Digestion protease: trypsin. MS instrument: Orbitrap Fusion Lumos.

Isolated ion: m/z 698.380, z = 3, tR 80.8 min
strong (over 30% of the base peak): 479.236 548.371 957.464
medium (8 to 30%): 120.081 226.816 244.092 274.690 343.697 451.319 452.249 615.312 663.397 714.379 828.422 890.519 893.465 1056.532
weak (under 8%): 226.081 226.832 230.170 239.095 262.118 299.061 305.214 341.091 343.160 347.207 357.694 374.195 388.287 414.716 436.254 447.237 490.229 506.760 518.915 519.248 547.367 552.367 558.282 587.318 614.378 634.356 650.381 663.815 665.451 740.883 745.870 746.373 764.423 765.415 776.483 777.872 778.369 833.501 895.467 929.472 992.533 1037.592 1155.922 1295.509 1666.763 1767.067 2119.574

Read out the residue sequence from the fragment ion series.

Precursor at m/z 698.380 and 3+, hence neutral mass 2092.118 Da.

The y-ion series, read from the C-terminus, with a start of 19.018 (water plus a proton):
y1 451.319: +432.301 = K(+304.21)
y2 548.371: +97.052 = P
y3 663.397: +115.026 = D
y4 776.483: +113.086 = L/I
y5 833.501: +57.018 = G
y6 890.519: +57.018 = G
y7 1037.592: +147.073 = F
Between the last y ion and the whole peptide (MH+): 1055.53 = residues not identified by this step

With a proton (1.007) as the starting point, the b ladder from the N-terminus reads:
b1 452.249: +451.242 = M(+15.99) with the terminal +304.21
b2 615.312: +163.063 = Y
b3 714.379: +99.067 = V
b4 828.422: +114.043 = N
b5 957.464: +129.042 = E
b6 1056.532: +99.068 = V

The matched sequence, (+304.21)-M(+15.99)YVNEVFGGLDPK(+304.21), has a theoretical mass of 2092.116 Da. The ladders do not distinguish L from I.

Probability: 0.99
Labelled peaks: 120.08 immonium F; 226.08 int(NE-H2O); 244.09 int(NE); 262.12 int(FGG); 274.69 y(2)^2; 305.21 tag ion; 343.16 int(VNE); 451.32 y(1); 452.25 b(1); 490.23 int(NEVF); 548.37 y(2); 587.32 a(2); 615.31 b(2); 650.38 b(3)-CH4SO; 663.40 y(3); 714.38 b(3); 764.42 b(4)-CH4SO; 776.48 y(4); 828.42 b(4); 833.50 y(5); 890.52 y(6); 893.47 b(5)-CH4SO; 929.47 a(5); 957.46 b(5); 992.53 b(6)-CH4SO; 1037.59 y(7); 1056.53 b(6)